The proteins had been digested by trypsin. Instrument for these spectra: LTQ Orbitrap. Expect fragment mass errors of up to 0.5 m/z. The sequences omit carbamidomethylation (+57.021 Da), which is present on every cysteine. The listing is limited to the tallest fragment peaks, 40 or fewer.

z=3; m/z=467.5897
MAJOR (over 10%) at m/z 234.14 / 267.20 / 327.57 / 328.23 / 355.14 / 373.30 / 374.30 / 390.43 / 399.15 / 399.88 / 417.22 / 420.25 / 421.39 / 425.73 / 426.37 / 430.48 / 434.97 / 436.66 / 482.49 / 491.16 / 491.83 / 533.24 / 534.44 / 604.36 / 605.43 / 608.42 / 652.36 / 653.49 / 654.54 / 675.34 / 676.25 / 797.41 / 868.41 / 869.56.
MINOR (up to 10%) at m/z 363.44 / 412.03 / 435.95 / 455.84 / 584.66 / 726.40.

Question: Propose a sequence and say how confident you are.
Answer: FLHLSQAALGESK (confidence 0.99)

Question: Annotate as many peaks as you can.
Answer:
mz,ion
234.14,y2
267.20,y5(2+)
390.43,b7-H2O(2+)
399.15,b7(2+)
420.25,y4
421.39,y4 isotope
425.73,b8-H2O(2+)
434.97,b8(2+)
482.49,b9-H2O(2+)
491.16,b9(2+)
533.24,y5
534.44,y5 isotope
604.36,y6
605.43,y6 isotope
675.34,y7
726.40,b6
797.41,b7
868.41,b8

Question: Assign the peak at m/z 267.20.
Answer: The signal at m/z 267.20 corresponds to y5(2+), namely the last 5 residues (LGESK), charge 2+.

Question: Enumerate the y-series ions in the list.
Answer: y2, y4, y5, y6 and y7.

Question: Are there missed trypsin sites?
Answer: The peptide contains none.